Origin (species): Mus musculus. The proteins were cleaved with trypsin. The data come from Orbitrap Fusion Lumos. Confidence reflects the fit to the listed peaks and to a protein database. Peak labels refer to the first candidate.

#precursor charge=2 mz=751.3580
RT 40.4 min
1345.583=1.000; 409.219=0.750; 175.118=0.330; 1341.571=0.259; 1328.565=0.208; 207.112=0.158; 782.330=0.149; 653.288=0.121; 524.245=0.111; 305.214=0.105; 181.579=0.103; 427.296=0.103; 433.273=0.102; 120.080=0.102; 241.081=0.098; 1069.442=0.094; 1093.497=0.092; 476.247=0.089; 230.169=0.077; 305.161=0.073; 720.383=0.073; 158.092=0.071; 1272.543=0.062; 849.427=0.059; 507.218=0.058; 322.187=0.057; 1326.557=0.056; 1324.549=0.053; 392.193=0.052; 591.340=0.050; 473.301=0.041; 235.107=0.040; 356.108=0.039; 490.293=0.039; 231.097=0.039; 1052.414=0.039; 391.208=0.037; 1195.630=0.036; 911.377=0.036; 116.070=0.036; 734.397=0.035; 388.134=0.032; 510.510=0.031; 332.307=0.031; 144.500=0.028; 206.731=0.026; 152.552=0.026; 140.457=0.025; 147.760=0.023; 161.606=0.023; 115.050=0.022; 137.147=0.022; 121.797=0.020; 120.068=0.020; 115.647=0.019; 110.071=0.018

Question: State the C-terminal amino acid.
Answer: It is arginine (R).

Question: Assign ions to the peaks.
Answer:
immonium F 120.080
y1-NH3 158.092
y1 175.118
internal SF-CO 207.112
internal TE 231.097
internal SF 235.107
y2-NH3 305.161
cleaved tag 305.214
y2 322.187
internal EEE 388.134
y3-H2O 391.208
y3-NH3 392.193
y3 409.219
b1 433.273
b2 490.293
y4-NH3 507.218
y4 524.245
b3 591.340
y5 653.288
b4 720.383
y6 782.330
b5 849.427
y7 911.377
y9-NH3 1052.414
y9 1069.442
b7 1093.497

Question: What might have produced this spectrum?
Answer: [TMTpro]-QGTEEEDSFR
Confidence: 0.99
Other contenders: none

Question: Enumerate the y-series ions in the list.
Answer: y1, y2, y3, y4, y5, y6, y7 and y9.

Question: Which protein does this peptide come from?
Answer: Protein mono-ADP-ribosyltransferase PARP3 (Parp3, Q3ULW8), residues 19 to 28.

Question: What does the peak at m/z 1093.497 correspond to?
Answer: That peak, m/z 1093.497, is b7: the first 7 residues (QGTEEED), charge 1+.

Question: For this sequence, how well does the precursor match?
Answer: Calculation gives m/z 751.3581, hence an error of -0.2 ppm.